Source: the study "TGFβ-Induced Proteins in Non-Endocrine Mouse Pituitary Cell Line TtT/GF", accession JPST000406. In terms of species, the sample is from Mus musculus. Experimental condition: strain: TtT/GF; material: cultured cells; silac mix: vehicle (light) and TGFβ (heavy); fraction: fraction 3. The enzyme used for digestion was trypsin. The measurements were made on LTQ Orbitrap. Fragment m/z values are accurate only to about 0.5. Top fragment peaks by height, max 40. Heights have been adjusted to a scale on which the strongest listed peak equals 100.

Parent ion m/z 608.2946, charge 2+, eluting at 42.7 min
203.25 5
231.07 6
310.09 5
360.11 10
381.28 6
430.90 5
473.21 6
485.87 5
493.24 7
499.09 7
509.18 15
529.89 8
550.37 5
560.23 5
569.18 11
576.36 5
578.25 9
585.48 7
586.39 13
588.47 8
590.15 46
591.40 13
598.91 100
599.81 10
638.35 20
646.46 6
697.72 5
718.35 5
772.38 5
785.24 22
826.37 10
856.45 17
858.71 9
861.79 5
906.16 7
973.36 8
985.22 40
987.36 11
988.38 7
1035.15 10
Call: VMEAFEQAER(+6.02), probability 99%
Mods: a heavy SILAC label on R10 | Formula: C45[13C]6H80N14O18S | Mass error: +4.1 ppm | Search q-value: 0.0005 | Precursor neutral mass: 1214.575 Da
Matched peaks:
310.09: y2
381.28: y3
509.18: y4
638.35: y5
785.24: y6
856.45: y7
985.22: y8
493.24: y8++
231.07: b2
360.11: b3
578.25: b5
906.16: b8
1035.15: b9
560.23: b5-H2O
598.91: parent-H2O++